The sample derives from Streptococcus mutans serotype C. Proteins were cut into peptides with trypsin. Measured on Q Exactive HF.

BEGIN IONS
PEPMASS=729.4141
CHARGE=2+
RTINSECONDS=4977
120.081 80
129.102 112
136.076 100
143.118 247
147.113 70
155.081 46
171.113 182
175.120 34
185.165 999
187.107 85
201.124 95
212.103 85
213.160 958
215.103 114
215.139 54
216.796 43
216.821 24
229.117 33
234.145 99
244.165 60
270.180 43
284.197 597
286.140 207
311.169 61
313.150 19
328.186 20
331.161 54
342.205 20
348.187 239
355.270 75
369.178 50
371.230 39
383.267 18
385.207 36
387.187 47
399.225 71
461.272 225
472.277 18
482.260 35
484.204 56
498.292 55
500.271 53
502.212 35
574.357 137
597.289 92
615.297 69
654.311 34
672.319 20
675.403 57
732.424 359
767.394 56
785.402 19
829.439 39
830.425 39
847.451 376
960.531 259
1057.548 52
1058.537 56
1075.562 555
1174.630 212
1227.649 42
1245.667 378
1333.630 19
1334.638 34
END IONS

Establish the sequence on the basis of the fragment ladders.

With m/z 729.4141 and charge 2+, the precursor has a neutral mass of 1456.814 Da.

Beginning at water plus a proton (19.018), read the y ions from the C-terminus:
y1 147.113: +128.095 = K
y2 234.145: +87.032 = S
y3 348.187: +114.042 = N
y4 461.272: +113.085 = L/I
y5 574.357: +113.085 = L/I
y6 675.403: +101.046 = T
y7 732.424: +57.021 = G
y8 847.451: +115.027 = D
y9 960.531: +113.080 = L/I
y10 1075.562: +115.031 = D
y11 1174.630: +99.068 = V
y12 1245.667: +71.037 = A
Last y -> MH+ (whole peptide): 212.15 = tentatively L/I + V, order unknown

The b series goes from the N-terminus, and its starting value is a proton (1.007):
b2 213.160: +212.153 = tentatively L/I + V, order unknown
b3 284.197: +71.037 = A
b4 383.267: +99.070 = V
b5 498.292: +115.025 = D

That gives <gap 212.153>AVDLDGTLLNSK; these steps do not settle the rest. Mass does not tell L from I, so L stands for either.

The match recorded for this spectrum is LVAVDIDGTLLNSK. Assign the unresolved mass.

- LV: calculated 212.152, observed 212.153
The whole peptide comes to 1456.814 Da, against 1456.814 measured.

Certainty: 99%
Matched peaks:
129.102	y1-18
143.118	int(VA-28)
147.113	y1
171.113	int(VA)
185.165	a2
187.107	int(VD-28)
201.124	int(DI-28)
213.160	b2
215.103	int(VD)
215.139	int(TL)
229.117	int(DI)
234.145	y2
270.180	int(VAV)
284.197	b3
286.140	int(AVD)
328.186	int(VDI)
331.161	y3-17
348.187	y3
355.270	a4
383.267	b4
385.207	int(VAVD)
387.187	int(IDGT)
399.225	int(AVDI)
461.272	y4
498.292	b5
574.357	y5
675.403	y6
732.424	y7
829.439	y8-18
830.425	y8-17
847.451	y8
960.531	y9
1057.548	y10-18
1058.537	y10-17
1075.562	y10
1174.630	y11
1227.649	y12-18
1245.667	y12